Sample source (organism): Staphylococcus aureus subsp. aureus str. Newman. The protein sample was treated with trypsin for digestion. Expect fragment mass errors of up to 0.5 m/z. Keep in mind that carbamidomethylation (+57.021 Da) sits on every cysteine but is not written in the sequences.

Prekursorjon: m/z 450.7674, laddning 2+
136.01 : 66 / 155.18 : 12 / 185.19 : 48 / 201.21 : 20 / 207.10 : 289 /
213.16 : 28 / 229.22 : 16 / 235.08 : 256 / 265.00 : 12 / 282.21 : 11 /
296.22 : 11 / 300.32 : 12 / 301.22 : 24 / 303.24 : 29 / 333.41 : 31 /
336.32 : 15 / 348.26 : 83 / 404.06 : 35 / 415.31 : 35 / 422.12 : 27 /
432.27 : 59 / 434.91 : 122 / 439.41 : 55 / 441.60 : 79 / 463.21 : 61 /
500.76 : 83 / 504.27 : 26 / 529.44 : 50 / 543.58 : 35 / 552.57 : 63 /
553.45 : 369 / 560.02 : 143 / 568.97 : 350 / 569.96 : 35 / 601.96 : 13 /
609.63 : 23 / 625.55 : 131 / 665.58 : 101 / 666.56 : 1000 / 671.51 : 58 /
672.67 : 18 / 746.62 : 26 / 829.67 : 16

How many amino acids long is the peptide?
It has 8 residues.

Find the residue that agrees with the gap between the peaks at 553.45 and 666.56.
The peaks are 113.11 apart, matching leucine or isoleucine (L/I) with residue mass 113.08.

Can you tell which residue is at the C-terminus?
Residue: lysine (K).

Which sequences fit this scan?
AYIGDILK(+8) 95%

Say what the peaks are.
155.18  y1
553.45  y5
666.56  y6
415.31  y7++
235.08  b2
348.26  b3
746.62  b7
207.10  a2
136.01  immonium Y

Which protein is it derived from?
NAD dependent epimerase/dehydratase family protein (NWMN_2341, A0A0H3KIN8), residues 48 to 55.